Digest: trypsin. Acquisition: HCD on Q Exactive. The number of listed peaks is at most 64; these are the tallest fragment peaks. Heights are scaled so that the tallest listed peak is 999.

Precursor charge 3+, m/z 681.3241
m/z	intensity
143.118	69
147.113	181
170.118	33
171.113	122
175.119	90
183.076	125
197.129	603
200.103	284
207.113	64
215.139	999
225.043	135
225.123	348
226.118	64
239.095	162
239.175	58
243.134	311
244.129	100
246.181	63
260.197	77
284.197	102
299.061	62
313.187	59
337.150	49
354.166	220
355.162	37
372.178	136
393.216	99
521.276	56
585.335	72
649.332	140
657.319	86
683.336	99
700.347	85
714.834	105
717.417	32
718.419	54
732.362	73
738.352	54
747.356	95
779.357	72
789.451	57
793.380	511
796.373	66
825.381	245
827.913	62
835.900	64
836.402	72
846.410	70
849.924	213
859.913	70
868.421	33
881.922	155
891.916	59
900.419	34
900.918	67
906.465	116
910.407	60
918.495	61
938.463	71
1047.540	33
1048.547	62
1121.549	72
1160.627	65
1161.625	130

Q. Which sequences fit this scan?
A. EIELEDKFQNM[+15.9949]GAQM[+15.9949]VK
ID confidence: 99%

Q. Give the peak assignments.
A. 215.139 a2, 225.123 b2-H2O, 243.134 b2, 200.103 internal AQ, 825.381 b14++, 354.166 b3-H2O, 147.113 y1, 649.332 y6, 372.178 b3, 714.834 y12++, 244.129 internal DK, 393.216 y3, 747.356 y13-CH4SO++, 657.319 y11++, 836.402 y14++ iso1, 779.357 y13++, 1121.549 y10-CH4SO, 585.335 y6-CH4SO, 846.410 y8-CH4SO, 900.918 y15++ iso1, 796.373 y7, 835.900 y14++, 246.181 y2, 910.407 y8, 891.916 y15-NH3++, 521.276 y4, 900.419 y15++, 868.421 y15-CH4SO++